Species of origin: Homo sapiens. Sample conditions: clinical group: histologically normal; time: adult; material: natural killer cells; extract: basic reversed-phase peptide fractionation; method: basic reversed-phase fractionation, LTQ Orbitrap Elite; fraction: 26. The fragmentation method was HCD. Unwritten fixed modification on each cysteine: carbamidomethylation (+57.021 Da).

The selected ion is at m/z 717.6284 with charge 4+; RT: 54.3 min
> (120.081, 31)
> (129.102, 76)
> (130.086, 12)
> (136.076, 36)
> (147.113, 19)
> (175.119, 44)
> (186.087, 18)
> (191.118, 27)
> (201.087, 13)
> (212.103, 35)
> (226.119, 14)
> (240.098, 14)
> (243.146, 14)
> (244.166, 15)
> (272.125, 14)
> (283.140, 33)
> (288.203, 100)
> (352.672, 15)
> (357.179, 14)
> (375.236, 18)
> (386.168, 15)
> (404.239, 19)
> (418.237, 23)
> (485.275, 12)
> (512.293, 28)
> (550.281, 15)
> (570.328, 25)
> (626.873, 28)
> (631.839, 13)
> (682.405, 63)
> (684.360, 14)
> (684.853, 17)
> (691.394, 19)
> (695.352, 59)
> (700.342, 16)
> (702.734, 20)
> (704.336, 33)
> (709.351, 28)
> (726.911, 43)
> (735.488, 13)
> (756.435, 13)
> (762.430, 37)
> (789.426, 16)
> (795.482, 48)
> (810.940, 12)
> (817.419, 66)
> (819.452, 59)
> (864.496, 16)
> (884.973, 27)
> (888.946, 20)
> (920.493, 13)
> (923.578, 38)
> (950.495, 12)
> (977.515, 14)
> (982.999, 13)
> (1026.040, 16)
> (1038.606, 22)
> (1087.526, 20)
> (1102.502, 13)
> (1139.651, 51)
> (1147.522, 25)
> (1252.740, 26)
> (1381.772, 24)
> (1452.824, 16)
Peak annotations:
175.119 → y1
288.203 → y2
375.236 → y3
512.293 → y4
682.405 → y6
795.482 → y7
923.578 → y8
1038.606 → y9
1139.651 → y10
570.328 → y10^2
1252.740 → y11
626.873 → y11^2
1381.772 → y12
691.394 → y12^2
1452.824 → y13
726.911 → y13^2
762.430 → y14^2
819.452 → y15^2
884.973 → y16^2
920.493 → y17^2
977.515 → y18^2
1026.040 → y19^2
684.360 → y19^3
704.336 → b6
352.672 → b6^2
817.419 → b7
550.281 → b10^2
810.940 → y15-NH3^2
191.118 → a2
789.426 → a7
186.087 → int AN
201.087 → int AE
212.103 → int PN
243.146 → int NK
272.125 → int AAE
283.140 → int PNA
357.179 → int QDL
386.168 → int NAAE
485.275 → int KQDL
120.081 → imm F
Peptide candidates:
1) FANKQDLPNAMNAAEITDKLGLHSLR [near certain]
Error: +3.0 ppm
Explained intensity: 69%
Backbone bonds with an ion: 19 of 25
Neutral mass: 2866.484 Da